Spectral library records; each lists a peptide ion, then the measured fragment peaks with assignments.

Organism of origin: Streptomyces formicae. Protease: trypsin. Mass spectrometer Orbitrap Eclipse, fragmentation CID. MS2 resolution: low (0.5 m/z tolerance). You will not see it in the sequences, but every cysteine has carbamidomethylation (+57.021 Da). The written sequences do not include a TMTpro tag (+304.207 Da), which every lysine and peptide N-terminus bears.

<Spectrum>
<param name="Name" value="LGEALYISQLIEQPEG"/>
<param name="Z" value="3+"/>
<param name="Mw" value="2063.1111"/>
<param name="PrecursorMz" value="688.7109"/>
<moz>227.06 302.10 303.07 394.74 412.15 413.16 430.15 451.34 476.20 476.75 493.23 530.29 532.85 533.29 533.79 559.17 560.23 564.37 565.23 571.33 576.35 576.92 590.25 598.83 599.42 629.34 631.37 639.69 640.31 640.78 655.26 655.89 656.37 658.27 664.01 671.34 672.31 673.27 675.45 678.42 679.83 696.83 697.46 699.38 753.39 753.95 754.49 755.31 785.40 786.30 788.43 789.44 812.52 817.88 818.54 881.93 882.40 882.97 951.48 952.47 1000.51 1001.47 1064.64 1065.63</moz>
<height>67 412 110 40 69 43 145 92 134 122 127 48 280 214 39 126 60 42 49 71 185 74 41 43 39 77 62 41 52 44 64 57 39 45 110 320 384 82 62 41 50 210 608 67 423 999 267 46 50 44 131 63 41 190 658 83 292 137 152 127 60 41 147 130</height>
<label>"" "y3" "" "" "y4-H2O" "" "y4" "" "b6(2+)" "" "" "" "b7(2+)" "" "" "y5" "y5+i" "" "" "" "a3 or b8(2+)" "" "" "" "" "" "b9-H2O(2+)" "" "b9(2+)" "" "y6-NH3" "" "" "" "" "" "y6" "y6+i" "b4" "" "" "b10(2+)" "" "" "b11(2+)" "" "" "" "y7" "" "b5" "b5+i" "" "b12(2+)" "" "" "b13(2+)" "" "b6" "" "y9" "y9+i" "b7" ""</label>
</Spectrum>
Probability: 99%

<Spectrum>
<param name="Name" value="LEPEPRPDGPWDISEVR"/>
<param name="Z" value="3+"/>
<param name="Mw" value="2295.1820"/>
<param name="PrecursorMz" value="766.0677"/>
<moz>254.18 274.16 390.21 418.29 466.18 467.28 513.81 519.38 547.32 548.25 603.03 603.35 604.23 619.43 619.82 620.33 620.95 644.36 645.30 692.28 741.50 745.40 748.34 753.43 753.98 754.38 773.43 774.37 847.42 847.94 875.36 875.82 876.20 903.90 904.39 921.44 922.38 947.53 997.99 1002.96 1003.54 1011.98 1012.48 1033.92 1058.52 1059.50 1061.43 1061.93 1068.07 1068.51 1069.02 1069.49 1070.00 1070.47 1070.94 1071.53 1072.08 1083.72 1085.44 1250.51 1251.60 1270.58 1271.53 1349.57</moz>
<height>39 142 39 112 386 26 75 28 551 95 29 422 58 60 645 365 24 45 39 64 25 103 56 63 58 28 528 55 355 151 419 311 83 37 46 165 57 30 30 34 39 301 217 28 999 350 52 39 33 125 127 47 151 127 154 127 34 57 33 150 67 150 85 30</height>
<label>"" "y2" "a1" "b1" "" "" "b6(2+)" "a2" "b2" "b2+i" "" "y5" "y5+i" "" "b8(2+)" "" "" "b3" "" "" "" "a4" "" "y13-H2O(2+)" "" "" "b4" "b4+i" "b12(2+)" "" "y15(2+)" "" "" "b13(2+)" "y7" "" "" "b14(2+)" "" "b15-H2O(2+)" "" "b15(2+)" "" "" "y9" "y9+i" "" "" "" "" "" "" "" "" "" "" "" "" "" "" "" "y11" "y11+i" ""</label>
</Spectrum>
Probability: 99%

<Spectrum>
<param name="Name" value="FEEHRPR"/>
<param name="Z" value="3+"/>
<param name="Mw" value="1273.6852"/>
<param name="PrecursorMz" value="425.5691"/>
<moz>175.07 253.09 254.19 272.14 274.16 274.67 283.11 283.61 284.00 330.17 338.63 339.08 347.67 348.14 389.77 390.13 390.50 390.93 399.10 399.62 404.31 405.54 405.96 407.20 407.76 409.56 410.22 410.53 410.83 411.48 412.01 413.74 414.23 416.23 416.70 419.45 419.87 420.21 452.28 493.56 502.25 502.82 549.20 550.72 551.22 557.17 557.76 558.27 558.79 559.29 559.80 560.28 560.78 561.26 572.22 572.74 573.41 574.44 581.34 582.29 629.24 682.32 710.33 711.35</moz>
<height>21 26 13 91 18 39 999 233 13 31 26 42 206 72 26 121 138 28 32 97 16 202 59 60 47 18 21 17 29 74 18 24 93 20 32 129 116 34 19 14 76 28 23 47 45 29 121 97 97 182 163 227 137 49 20 26 42 24 138 38 14 23 375 93</height>
<label>"y1" "" "" "y2" "" "" "y4(2+)" "" "" "" "" "" "y5(2+)" "" "" "" "" "" "" "" "" "" "" "" "" "" "" "" "" "" "" "" "" "" "" "" "parent-H2O(3+)" "" "" "" "b5(2+)" "" "" "" "" "" "" "" "" "" "" "" "" "" "" "" "" "" "b2" "b2+i" "" "a3" "b3" "b3+i"</label>
</Spectrum>
Probability: 98%

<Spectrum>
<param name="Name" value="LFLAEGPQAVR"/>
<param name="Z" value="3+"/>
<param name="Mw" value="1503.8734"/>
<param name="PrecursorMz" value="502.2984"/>
<moz>175.06 201.13 258.11 274.12 285.67 286.18 314.21 314.77 339.72 345.16 369.74 375.21 375.75 378.70 379.16 405.14 414.24 414.72 436.26 439.76 440.32 452.86 453.50 456.78 459.19 462.17 467.18 468.29 468.92 473.24 474.33 484.28 485.27 493.28 496.50 565.36 570.36 571.37 580.86 581.32 614.31 616.36 616.92 622.35 622.83 627.37 628.35 665.88 666.46 673.38 674.73 675.34 678.52 679.50 733.55 749.54 750.53 756.43 757.26 809.47 827.46 878.58 879.51 935.62</moz>
<height>62 64 40 104 275 50 336 70 192 119 92 580 116 201 47 42 184 50 67 555 162 45 302 99 41 503 44 999 174 67 35 128 63 139 46 164 677 143 40 37 71 217 125 32 44 660 162 155 115 55 47 66 506 88 41 296 61 316 55 30 64 175 37 108</height>
<label>"y1" "" "" "y2" "y5(2+)" "" "y6(2+)" "" "b3(2+)" "y3" "y7-H2O(2+)" "" "" "y7(2+)" "" "" "y8(2+)" "" "" "b5(2+)" "" "" "" "" "" "" "" "b6(2+)" "" "y4" "" "" "" "" "" "b2" "y5" "y5+i" "b8(2+)" "" "" "b9(2+)" "" "" "" "y6" "y6+i" "b10(2+)" "" "" "" "" "b3" "b3+i" "" "b4" "b4+i" "y7" "y7+i" "y8-H2O" "y8" "b5" "b5+i" "b6"</label>
</Spectrum>
Probability: 99%

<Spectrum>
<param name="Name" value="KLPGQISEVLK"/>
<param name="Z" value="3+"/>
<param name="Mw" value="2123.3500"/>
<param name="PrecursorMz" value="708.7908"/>
<moz>369.30 388.26 425.72 451.36 502.87 564.41 565.46 566.92 567.48 609.49 617.29 617.89 623.45 624.02 635.30 648.41 659.93 661.47 663.61 664.39 666.93 671.44 673.60 674.10 682.61 690.55 691.37 694.62 699.75 700.07 718.50 731.45 731.93 732.40 774.55 781.04 781.60 792.50 837.53 838.03 850.64 854.05 873.50 879.53 880.48 891.52 948.11 948.58 975.17 982.06 982.59 983.12 983.59 984.13 984.63 985.08 985.59 986.10 986.56 992.63 998.52 1233.74 1274.84 1275.78</moz>
<height>81 64 212 392 64 418 63 415 63 78 300 150 458 177 115 106 87 77 203 124 258 101 314 185 158 88 85 116 186 72 72 238 168 79 118 561 163 121 262 120 85 111 69 374 117 93 182 130 67 200 709 387 302 841 771 999 524 168 68 66 63 165 160 92</height>
<label>"b1(2+)" "" "" "y1" "b4(2+)" "y2" "y2+i" "b5(2+)" "" "" "" "" "b6(2+)" "" "" "" "" "" "y3" "" "b7(2+)" "" "" "" "" "" "" "y10(2+)" "" "" "" "b8(2+)" "" "" "y4-H2O" "b9(2+)" "" "y4" "b10(2+)" "" "b2" "" "" "y5" "y5+i" "" "" "" "" "" "" "" "" "" "" "" "" "" "" "y6" "" "" "y9" "y9+i"</label>
</Spectrum>
Probability: 99%